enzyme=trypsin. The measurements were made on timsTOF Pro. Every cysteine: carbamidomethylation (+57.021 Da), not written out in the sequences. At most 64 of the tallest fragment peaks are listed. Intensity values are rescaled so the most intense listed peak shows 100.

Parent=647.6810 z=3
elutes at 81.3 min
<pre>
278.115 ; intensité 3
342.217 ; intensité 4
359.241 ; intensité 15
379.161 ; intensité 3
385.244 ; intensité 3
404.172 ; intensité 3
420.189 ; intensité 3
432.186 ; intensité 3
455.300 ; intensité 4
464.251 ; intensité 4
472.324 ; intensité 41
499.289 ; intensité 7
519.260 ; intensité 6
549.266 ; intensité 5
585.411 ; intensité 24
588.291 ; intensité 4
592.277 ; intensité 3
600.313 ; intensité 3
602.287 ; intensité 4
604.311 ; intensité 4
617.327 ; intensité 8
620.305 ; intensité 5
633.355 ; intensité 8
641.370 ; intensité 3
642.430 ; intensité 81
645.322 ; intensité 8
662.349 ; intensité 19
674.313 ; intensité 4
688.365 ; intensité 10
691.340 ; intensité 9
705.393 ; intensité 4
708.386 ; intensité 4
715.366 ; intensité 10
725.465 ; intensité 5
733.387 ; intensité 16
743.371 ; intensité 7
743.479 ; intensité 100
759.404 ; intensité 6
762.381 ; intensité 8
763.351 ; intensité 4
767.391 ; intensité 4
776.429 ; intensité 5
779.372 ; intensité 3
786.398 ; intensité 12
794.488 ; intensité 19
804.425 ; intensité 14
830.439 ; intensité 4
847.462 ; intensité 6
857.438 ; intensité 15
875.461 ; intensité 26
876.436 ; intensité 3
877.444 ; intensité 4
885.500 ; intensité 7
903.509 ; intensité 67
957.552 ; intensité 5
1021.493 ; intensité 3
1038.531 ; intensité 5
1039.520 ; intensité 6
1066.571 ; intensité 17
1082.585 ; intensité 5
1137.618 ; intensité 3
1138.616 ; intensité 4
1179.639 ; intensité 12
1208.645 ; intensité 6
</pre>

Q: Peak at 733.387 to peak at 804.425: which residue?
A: Delta = 71.038; match: alanine (A) (residue mass 71.037).

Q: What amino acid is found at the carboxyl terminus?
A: Arginine (R)

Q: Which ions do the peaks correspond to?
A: [(359.241, "y3"), (472.324, "y4"), (585.411, "y5"), (642.430, "y6"), (743.479, "y7"), (903.509, "y8"), (1066.571, "y9"), (1137.618, "y10"), (1208.645, "y11"), (385.244, "b4"), (499.289, "b5"), (662.349, "b6"), (733.387, "b7"), (804.425, "b8"), (875.461, "b9"), (1038.531, "b10"), (342.217, "y3-NH3"), (455.300, "y4-NH3"), (725.465, "y7-H2O"), (885.500, "y8-H2O"), (877.444, "y16-NH3 2+"), (645.322, "b6-NH3"), (1021.493, "b10-NH3"), (705.393, "a7"), (776.429, "a8"), (847.462, "a9"), (278.115, "internal-NY"), (379.161, "internal-TNY"), (420.189, "internal-NYAA"), (1138.616, "y10 13C")]

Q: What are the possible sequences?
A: LGLTNYAAAYCTGLLLAR
How sure: near certain
Runners-up: nothing close

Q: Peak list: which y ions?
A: y3, y4, y5, y6, y7, y8, y9, y10 and y11.

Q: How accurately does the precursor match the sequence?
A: Against the calculated m/z of 647.6803, the error is +1.1 ppm.